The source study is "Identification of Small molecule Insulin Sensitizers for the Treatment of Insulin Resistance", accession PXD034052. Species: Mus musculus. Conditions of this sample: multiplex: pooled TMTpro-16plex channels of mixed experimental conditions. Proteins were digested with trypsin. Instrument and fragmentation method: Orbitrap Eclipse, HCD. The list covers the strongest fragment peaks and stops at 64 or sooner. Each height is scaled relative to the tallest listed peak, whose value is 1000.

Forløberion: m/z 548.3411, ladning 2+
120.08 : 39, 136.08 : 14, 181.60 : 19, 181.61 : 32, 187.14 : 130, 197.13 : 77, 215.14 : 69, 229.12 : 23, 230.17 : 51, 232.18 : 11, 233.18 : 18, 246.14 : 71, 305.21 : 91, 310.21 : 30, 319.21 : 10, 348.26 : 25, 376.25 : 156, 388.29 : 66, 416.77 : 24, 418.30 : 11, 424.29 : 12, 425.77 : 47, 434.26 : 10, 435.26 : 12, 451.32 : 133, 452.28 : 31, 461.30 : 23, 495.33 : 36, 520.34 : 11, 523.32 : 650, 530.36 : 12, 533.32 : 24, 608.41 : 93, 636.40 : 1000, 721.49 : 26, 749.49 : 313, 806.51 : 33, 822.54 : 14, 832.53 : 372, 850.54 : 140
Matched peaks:
mz,ion
246.14,y2
376.25,b1
523.32,b2
636.40,b3
749.49,b4
850.54,b5
229.12,y2-NH3
832.53,b5-H2O
348.26,a1
495.33,a2
608.41,a3
721.49,a4
822.54,a5
187.14,int(IT-CO)
197.13,int(IT-H2O)
215.14,int(IT)
120.08,immonium F
305.21,intact tag
Assignment: (tmtpro)-AFIITIN
Probability correct: 95%
Modified residues: a TMTpro tag on the N-terminus
Formula: C46[13C]7H87N9[15N]2O13
Mass error: +1.5 ppm
Species: Mus musculus
Peptide ends: one end was not made by the enzyme
Stretches of unproven order: I6-N7